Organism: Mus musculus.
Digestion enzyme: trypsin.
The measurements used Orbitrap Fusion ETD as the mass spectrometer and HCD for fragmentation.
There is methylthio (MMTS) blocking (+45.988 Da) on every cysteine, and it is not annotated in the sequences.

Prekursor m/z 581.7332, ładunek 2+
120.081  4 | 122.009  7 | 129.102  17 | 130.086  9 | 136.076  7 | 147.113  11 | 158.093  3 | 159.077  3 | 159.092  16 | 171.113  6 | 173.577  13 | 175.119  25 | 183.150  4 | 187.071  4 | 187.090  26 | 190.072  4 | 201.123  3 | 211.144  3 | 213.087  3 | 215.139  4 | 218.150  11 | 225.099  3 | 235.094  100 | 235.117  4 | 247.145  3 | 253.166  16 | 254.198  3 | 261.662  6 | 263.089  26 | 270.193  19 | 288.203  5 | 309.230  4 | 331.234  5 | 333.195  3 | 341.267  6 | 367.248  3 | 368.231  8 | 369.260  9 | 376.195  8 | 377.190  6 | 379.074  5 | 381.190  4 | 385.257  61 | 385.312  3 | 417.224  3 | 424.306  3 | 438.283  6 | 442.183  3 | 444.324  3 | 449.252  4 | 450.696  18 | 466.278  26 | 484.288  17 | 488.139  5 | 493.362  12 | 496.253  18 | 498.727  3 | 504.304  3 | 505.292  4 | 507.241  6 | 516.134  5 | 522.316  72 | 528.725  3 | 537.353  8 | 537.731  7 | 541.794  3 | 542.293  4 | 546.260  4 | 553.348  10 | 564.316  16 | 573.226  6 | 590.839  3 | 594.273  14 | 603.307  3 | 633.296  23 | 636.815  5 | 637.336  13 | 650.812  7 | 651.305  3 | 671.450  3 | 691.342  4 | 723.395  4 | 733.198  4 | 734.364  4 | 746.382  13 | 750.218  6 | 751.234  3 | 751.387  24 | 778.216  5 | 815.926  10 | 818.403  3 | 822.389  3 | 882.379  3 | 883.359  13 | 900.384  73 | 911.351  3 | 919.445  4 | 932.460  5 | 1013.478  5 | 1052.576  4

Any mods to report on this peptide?
None to report.

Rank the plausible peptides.
CLCNDHPIR
Assignment confidence: very high
Next best: none

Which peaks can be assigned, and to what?
122.009 (a1), 158.093 (y1-NH3), 175.119 (y1), 183.150 (internal-PI-CO), 211.144 (internal-PI), 235.094 (a2), 261.662 (y4(2+)), 263.089 (b2), 270.193 (y2-H2O), 288.203 (y2), 367.248 (y3-H2O), 368.231 (y3-NH3), 376.195 (y6(2+)), 379.074 (internal-CND), 385.257 (y3), 442.183 (y7-NH3(2+)), 450.696 (y7(2+)), 498.727 (y8-NH3(2+)), 504.304 (y4-H2O), 505.292 (y4-NH3), 507.241 (y8(2+)), 516.134 (internal-CNDH), 522.316 (y4), 573.226 (parent-NH3(2+)), 734.364 (y6-NH3), 750.218 (a6), 751.387 (y6), 778.216 (b6), 882.379 (y7-H2O), 883.359 (y7-NH3), 900.384 (y7)

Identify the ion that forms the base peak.
The peak at m/z 235.094 is the ion a2, which here means the first 2 residues (CL), charge 1+, minus CO.

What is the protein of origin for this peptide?
Prolactin-inducible protein homolog (Pip, P02816), residues 89 to 97.

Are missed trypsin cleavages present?
The peptide contains none.

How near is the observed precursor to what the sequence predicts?
The m/z should be 581.7349 in theory, so the error is -2.8 ppm.